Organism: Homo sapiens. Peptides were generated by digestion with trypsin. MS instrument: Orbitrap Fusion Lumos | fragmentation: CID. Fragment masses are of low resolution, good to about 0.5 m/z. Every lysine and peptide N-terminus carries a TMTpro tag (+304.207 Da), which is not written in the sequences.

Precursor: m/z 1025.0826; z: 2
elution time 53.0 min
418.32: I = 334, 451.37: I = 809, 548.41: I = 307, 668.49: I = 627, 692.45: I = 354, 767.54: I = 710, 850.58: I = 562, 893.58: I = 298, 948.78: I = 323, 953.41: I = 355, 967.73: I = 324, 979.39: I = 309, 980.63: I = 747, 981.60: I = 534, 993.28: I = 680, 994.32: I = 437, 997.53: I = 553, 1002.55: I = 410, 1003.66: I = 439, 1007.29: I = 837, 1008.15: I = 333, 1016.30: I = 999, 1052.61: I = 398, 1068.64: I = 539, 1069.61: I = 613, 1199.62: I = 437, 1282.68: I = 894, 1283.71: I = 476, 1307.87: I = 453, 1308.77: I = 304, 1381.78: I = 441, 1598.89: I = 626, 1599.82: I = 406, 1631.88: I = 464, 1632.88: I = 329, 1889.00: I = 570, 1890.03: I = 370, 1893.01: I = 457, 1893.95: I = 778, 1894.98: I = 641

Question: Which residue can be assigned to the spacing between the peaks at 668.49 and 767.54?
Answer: Observed 99.05, residue mass 99.07, matched to valine (V).

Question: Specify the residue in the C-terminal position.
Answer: Lysine, K.

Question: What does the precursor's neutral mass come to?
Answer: Take the m/z, subtract 1.00728, multiply what remains by 2, and you get 2048.151 Da.

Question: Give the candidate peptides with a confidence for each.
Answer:
  LSYVGNNFGTGALK (confidence 99%)

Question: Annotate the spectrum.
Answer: 1016.30 [p-H2O^2] | 1282.68 [y10] | 451.37 [y1] | 767.54 [b4] | 668.49 [b3] | 1598.89 [b13] | 850.58 [y6] | 997.53 [y7] | 1283.71 [y10 isotope] | 1631.88 [y13] | 1381.78 [y11] | 1199.62 [b8] | 1599.82 [b13 isotope] | 1052.61 [b7] | 692.45 [y4] | 418.32 [b1] | 1632.88 [y13 isotope]

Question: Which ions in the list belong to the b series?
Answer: b1, b3, b4, b7, b8 and b13.

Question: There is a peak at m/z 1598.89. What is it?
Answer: Peak m/z 1598.89 -> b13: the first 13 residues (LSYVGNNFGTGAL), charge 1+.

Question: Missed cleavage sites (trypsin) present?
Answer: It has none.

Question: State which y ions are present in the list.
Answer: y1, y4, y6, y7, y10, y11 and y13.